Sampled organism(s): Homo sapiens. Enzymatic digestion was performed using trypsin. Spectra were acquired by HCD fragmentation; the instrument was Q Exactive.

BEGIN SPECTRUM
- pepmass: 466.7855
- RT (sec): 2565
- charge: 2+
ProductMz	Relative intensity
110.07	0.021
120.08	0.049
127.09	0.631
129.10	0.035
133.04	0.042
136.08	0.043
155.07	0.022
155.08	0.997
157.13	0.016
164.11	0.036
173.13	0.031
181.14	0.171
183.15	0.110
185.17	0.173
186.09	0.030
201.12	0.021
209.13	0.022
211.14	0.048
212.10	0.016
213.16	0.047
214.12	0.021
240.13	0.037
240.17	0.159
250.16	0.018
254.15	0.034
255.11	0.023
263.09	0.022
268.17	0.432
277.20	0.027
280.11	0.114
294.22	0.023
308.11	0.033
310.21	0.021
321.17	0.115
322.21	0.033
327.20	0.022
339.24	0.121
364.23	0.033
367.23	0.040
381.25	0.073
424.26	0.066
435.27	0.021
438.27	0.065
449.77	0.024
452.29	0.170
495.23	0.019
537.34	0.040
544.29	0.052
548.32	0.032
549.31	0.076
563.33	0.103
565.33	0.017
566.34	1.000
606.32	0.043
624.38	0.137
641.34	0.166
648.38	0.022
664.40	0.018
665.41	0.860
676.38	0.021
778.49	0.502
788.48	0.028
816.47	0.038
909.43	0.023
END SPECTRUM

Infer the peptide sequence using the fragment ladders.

Precursor m/z 466.7855 at 2+ works out to 931.556 Da neutral mass.

Series: y; read from: C-terminus; start: water plus a proton (19.018):
y1 181.14: +162.12 = R(+6.02)
y2 294.22: +113.08 = L/I
y3 381.25: +87.03 = S
y4 452.29: +71.04 = A
y5 566.34: +114.05 = N
y6 665.41: +99.07 = V
y7 778.49: +113.08 = L/I
What is left from the last y ion to MH+: 154.07 = a gap that may be G + P (this step gives no order)

From a start of one proton (1.007), the b ions read from the N-terminal end:
b2 155.08: +154.07 = a gap that may be G + P (this step gives no order)
b3 268.17: +113.09 = L/I
b4 367.23: +99.06 = V

Sequence with mass gaps: <154.07>LVNASLR(+6.02). L is written for L/I.

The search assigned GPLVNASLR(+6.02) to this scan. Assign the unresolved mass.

154.07 Da is GP, whose residues add up to 154.074.
Peptide mass: 931.555 Da (calculated).

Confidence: near certain
Assigned peaks:
181.14 → y1+
294.22 → y2+
381.25 → y3+
452.29 → y4+
566.34 → y5+
665.41 → y6+
778.49 → y7+
438.27 → y8++
155.08 → b2+
268.17 → b3+
367.23 → b4+
164.11 → y1-NH3+
277.20 → y2-NH3+
364.23 → y3-NH3+
435.27 → y4-NH3+
548.32 → y5-H2O+
549.31 → y5-NH3+
648.38 → y6-NH3+
250.16 → b3-H2O+
127.09 → a2+
240.17 → a3+
339.24 → a4+
173.13 → internal-SL-CO
183.15 → internal-PL-CO
185.17 → internal-LV-CO
186.09 → internal-NA
201.12 → internal-SL
211.14 → internal-PL
213.16 → internal-LV
214.12 → internal-VN
310.21 → internal-PLV
327.20 → internal-LVN
424.26 → internal-PLVN